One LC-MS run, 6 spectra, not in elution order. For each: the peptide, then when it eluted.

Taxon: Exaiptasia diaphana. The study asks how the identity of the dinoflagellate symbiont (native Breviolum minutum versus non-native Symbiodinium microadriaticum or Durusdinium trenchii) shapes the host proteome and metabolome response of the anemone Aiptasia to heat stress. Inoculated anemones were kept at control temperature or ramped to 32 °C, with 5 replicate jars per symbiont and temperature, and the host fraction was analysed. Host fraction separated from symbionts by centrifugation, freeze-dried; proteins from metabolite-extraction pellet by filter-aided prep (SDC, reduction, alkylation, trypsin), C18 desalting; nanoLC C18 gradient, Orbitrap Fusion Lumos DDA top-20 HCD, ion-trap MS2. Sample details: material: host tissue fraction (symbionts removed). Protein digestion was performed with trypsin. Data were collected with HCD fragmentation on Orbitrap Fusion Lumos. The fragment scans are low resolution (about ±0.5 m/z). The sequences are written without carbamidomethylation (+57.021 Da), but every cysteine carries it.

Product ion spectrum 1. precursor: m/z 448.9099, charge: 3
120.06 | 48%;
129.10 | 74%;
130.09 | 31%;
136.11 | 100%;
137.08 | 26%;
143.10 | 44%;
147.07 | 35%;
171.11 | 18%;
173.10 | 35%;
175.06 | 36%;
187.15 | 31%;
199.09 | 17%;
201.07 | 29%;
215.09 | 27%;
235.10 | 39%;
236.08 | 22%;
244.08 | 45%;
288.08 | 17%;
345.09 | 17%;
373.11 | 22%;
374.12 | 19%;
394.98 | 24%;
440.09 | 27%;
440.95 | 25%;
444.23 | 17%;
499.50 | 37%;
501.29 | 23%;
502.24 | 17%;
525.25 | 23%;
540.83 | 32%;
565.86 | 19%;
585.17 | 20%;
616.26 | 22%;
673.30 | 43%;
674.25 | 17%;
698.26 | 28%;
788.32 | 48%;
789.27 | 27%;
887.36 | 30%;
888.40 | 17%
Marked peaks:
175.06	y1 +R
501.29	y4 +VVK
616.26	y5 +D
673.30	y6 +G
788.32	y7 +D
394.98	y7++
887.36	y8 +V
444.23	y8++
565.86	y10++ +DQ
215.09	b2 +LT
440.09	b4-H2O
187.15	a2
674.25	y6 isotope
789.27	y7 isotope
888.40	y8 isotope
ID: LTDQVDGDVVKR [99%]
Eluted at 31.3 min

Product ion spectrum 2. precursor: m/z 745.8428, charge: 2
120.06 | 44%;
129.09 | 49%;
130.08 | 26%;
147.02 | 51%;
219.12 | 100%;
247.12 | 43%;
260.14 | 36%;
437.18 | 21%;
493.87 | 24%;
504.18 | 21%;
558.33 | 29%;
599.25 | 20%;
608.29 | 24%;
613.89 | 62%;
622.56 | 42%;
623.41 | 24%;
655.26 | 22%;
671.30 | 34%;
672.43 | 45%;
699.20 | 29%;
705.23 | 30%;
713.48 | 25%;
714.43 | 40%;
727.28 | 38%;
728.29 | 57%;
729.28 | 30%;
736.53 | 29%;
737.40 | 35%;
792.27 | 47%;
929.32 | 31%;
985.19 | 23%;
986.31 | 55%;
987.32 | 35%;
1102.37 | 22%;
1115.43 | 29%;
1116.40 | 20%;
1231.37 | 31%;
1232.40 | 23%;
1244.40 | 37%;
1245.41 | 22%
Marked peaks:
147.02	y1 +K
260.14	y2 +I
504.18	y4 +DE
705.23	y6 +NS
792.27	y7 +S
929.32	y8 +H
986.31	y9 +G
493.87	y9++
1115.43	y10 +E
558.33	y10++
1244.40	y11 +E
622.56	y11++
672.43	y12++ +V
247.12	b2 +FV
699.20	b6
1102.37	b10
1231.37	b11 +E
129.09	y1-H2O
219.12	a2
736.53	precursor-H2O++
1116.40	y10 isotope
1232.40	b11 isotope
1245.41	y11 isotope
ID: FVEEGHSNSDEIK [99%]
Eluted at 23.6 min

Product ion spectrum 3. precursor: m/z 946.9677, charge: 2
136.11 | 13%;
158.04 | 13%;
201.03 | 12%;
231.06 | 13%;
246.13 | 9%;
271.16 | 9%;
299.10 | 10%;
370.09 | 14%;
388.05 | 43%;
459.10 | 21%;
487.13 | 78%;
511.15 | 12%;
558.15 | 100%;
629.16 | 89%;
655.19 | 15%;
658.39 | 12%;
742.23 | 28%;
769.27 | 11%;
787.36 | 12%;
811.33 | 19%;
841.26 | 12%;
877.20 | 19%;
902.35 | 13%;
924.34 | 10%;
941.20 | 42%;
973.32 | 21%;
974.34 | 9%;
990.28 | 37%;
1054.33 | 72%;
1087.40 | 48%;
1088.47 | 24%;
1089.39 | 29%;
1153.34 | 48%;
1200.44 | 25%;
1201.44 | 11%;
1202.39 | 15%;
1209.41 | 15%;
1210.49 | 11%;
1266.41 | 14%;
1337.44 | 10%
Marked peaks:
246.13	y2 +AR
658.39	y6
787.36	y7 +E
902.35	y8 +D
973.32	y9 +A
487.13	y9++
1087.40	y10 +N
1200.44	y11 +I
201.03	b2 +AE
158.04	y1-NH3
769.27	y7-H2O
1089.39	b10-NH3
136.11	imm Y
1088.47	y10 isotope
1201.44	y11 isotope
ID: AEYTDLINADEGLIEAR [99%]
Eluted at 79.3 min

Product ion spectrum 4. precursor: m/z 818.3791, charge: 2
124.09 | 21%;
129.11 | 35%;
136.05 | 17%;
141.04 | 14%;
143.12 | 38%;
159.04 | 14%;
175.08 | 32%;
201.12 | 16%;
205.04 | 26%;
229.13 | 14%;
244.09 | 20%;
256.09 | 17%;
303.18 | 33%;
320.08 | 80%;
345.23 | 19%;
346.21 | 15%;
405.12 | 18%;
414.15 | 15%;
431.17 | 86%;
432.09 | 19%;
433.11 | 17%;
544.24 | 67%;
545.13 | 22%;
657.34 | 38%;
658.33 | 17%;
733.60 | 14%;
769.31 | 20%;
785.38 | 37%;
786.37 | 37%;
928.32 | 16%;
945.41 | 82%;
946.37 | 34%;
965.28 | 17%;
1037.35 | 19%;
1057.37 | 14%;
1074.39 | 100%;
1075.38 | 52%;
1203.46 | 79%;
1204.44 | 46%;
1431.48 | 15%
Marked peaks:
175.08	y1 +R
303.18	y2 +Q
431.17	y3 +Q
544.24	y4 +I
657.34	y5 +I
785.38	y6 +Q
945.41	y7 +C
1074.39	y8 +E
1203.46	y9 +E
1431.48	y11 +DL
205.04	b2 +GM[Oxidation]
320.08	b3 +D
433.11	b4 +L
414.15	y3-NH3
928.32	y7-NH3
1057.37	y8-NH3
405.12	a4
432.09	y3 isotope
545.13	y4 isotope
658.33	y5 isotope
946.37	y7 isotope
1075.38	y8 isotope
1204.44	y9 isotope
ID: GM[Oxidation]DLEECQIIQQR [99%]
Eluted at 48.9 min

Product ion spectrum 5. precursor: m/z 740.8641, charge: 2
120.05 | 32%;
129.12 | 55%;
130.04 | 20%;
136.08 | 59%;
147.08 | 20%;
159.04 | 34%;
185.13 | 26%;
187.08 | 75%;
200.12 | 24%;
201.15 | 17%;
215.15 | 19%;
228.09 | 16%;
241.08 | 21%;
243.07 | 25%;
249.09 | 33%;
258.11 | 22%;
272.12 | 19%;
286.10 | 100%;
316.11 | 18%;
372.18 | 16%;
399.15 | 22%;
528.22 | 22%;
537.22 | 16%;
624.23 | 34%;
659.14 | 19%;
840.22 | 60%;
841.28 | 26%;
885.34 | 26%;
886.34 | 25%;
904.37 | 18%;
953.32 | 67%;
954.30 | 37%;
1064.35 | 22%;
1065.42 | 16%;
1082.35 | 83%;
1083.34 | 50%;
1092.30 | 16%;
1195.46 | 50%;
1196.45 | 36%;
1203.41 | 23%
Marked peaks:
147.08	y1 +K
537.22	y4 +NFE
624.23	y5 +S
840.22	y7 +TD
953.32	y8 +L
1082.35	y9 +E
1195.46	y10 +I
187.08	b2 +DA
286.10	b3 +V
399.15	b4 +I
528.22	b5 +E
129.12	y1-H2O
1064.35	y9-H2O
159.04	a2
258.11	a3 or y2-H2O
120.05	imm F
841.28	y7 isotope
954.30	y8 isotope
1065.42	y9-H2O isotope
1083.34	y9 isotope
1196.45	y10 isotope
ID: DAVIELTDSNFEK [99%]
Eluted at 65.0 min

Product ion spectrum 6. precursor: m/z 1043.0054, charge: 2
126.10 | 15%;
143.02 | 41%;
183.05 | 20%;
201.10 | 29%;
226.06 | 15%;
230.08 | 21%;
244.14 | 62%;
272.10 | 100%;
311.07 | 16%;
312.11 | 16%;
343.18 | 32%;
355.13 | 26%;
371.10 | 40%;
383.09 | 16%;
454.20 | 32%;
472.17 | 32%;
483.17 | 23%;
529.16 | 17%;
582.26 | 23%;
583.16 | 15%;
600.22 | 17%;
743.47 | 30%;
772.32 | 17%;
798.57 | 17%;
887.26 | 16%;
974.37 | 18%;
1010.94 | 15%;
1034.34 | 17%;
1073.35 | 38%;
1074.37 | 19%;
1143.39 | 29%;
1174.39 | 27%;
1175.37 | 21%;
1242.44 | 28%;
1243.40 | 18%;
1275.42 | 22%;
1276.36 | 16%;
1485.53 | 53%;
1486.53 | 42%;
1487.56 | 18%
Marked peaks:
343.18	y3 +VPK
529.16	y5 +GE
772.32	y7 +EN
887.26	y8 +D
1073.35	y10 +GE
1174.39	y11 +T
1275.42	y12 +T
1485.53	y14 +PL
743.47	y14++
143.02	b2 +AA
272.10	b3 +E
371.10	b4 +V
600.22	b6 +TQ
226.06	y2-H2O
582.26	b6-H2O
244.14	y2 or a3
454.20	b5-H2O or y4-H2O
472.17	y4 or b5
1074.37	y10 isotope
1175.37	y11 isotope
1276.36	y12 isotope
1486.53	y14 isotope
ID: AAEVTQPLTTGEDENGEVPK [99%]
Eluted at 48.4 min